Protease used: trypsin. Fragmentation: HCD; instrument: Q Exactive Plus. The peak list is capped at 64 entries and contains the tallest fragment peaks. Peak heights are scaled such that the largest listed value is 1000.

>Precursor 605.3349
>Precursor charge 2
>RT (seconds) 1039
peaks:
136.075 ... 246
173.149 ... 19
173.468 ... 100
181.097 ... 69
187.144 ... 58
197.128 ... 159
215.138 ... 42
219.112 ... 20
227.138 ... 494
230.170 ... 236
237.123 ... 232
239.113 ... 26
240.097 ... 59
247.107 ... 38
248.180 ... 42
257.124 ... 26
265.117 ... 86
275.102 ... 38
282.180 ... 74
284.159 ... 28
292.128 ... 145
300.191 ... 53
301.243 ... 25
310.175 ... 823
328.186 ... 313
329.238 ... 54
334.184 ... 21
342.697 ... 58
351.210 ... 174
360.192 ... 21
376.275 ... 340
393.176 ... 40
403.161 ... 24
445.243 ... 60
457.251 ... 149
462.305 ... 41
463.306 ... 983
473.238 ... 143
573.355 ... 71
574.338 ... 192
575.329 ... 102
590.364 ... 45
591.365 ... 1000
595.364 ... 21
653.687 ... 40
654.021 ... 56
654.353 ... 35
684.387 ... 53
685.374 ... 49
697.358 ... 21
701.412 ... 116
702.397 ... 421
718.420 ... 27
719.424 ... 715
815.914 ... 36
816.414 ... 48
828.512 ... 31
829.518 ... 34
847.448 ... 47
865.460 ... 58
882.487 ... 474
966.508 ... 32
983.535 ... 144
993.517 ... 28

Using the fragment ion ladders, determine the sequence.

The uncharged mass of the precursor at m/z 605.3349 (2+) is 1208.655 Da.

Reading from the C-terminal end, the y series starts at water plus a proton (19.018):
y1 376.275: +357.257 = K(+229.16)
y2 463.306: +87.031 = S
y3 591.365: +128.059 = Q
y4 719.424: +128.059 = Q
y5 882.487: +163.063 = Y
y6 983.535: +101.048 = T
Gap from the last y ion to MH+: 226.13 = a stretch of undetermined residues

We read the b series from the N-terminus, starting from a proton (1.007):
b 227.138: +226.131 = a stretch of undetermined residues
b 328.186: +101.048 = T

That gives <gap 226.131>TYQQSK[+229.1629]; these steps do not settle the rest.

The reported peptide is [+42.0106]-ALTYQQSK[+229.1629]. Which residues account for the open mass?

226.131 Da is [+42.0106]-AL, whose residues add up to 226.132.
Total: 1208.660 Da calculated, 1208.655 Da from the precursor.

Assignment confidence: 99%
Fragment annotation: 136.075 (imm Y); 187.144 (int LT-CO); 197.128 (int LT-H2O); 215.138 (int LT); 227.138 (b2); 230.170 (cleaved tag); 237.123 (int TY-CO); 247.107 (int TY-H2O); 257.124 (int QQ); 265.117 (int TY); 292.128 (int YQ); 300.191 (a3); 310.175 (b3-H2O); 328.186 (b3); 351.210 (y4-H2O++); 376.275 (y1); 393.176 (int TYQ); 463.306 (y2); 473.238 (b4-H2O); 573.355 (y3-H2O); 574.338 (y3-NH3); 591.365 (y3); 701.412 (y4-H2O); 702.397 (y4-NH3); 719.424 (y4); 865.460 (y5-NH3); 882.487 (y5); 966.508 (y6-NH3); 983.535 (y6)